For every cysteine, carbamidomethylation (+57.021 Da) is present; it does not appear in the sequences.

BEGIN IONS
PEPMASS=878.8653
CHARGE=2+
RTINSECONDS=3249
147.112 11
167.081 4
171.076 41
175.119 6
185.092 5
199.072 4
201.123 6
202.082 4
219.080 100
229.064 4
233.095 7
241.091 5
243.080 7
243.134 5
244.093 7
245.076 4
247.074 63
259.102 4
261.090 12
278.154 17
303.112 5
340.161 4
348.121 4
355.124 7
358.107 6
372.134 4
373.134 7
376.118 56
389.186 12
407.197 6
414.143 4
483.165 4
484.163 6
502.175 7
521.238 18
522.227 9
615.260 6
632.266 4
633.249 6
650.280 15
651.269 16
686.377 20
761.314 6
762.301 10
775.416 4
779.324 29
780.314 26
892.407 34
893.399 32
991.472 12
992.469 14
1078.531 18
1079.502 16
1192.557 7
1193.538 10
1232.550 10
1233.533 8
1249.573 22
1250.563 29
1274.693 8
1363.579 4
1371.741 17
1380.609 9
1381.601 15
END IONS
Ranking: {"DMEMGNSVIEEN[Deamidated]EMK": "65%", "DMEMGN[Deamidated]SVIEENEMK": "15%"}
The fragments leave the site open.
What each peak is for the first candidate: 147.112 (y1); 278.154 (y2); 407.197 (y3); 522.227 (y4); 651.269 (y5); 780.314 (y6); 893.399 (y7); 992.469 (y8); 1079.502 (y9); 1193.538 (y10); 1250.563 (y11); 1381.601 (y12); 247.074 (b2); 376.118 (b3); 389.186 (y3-18); 633.249 (y5-18); 762.301 (y6-18); 1232.550 (y11-18); 1233.533 (y11-17); 1363.579 (y12-18); 229.064 (b2-18); 358.107 (b3-18); 219.080 (a2); 348.121 (a3); 202.082 (internal-NS); 233.095 (internal-ME-28); 243.080 (internal-ME-18); 243.134 (internal-IE); 245.076 (internal-EN[Deamidated]); 261.090 (internal-ME); 303.112 (internal-MGN)

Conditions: The sample was taken from Zalophus californianus. The sample: material: cerebrospinal fluid; setting: stranded animals in rehabilitation, collected post-mortem. The protease used was trypsin. The measurements were made on Orbitrap Fusion Lumos.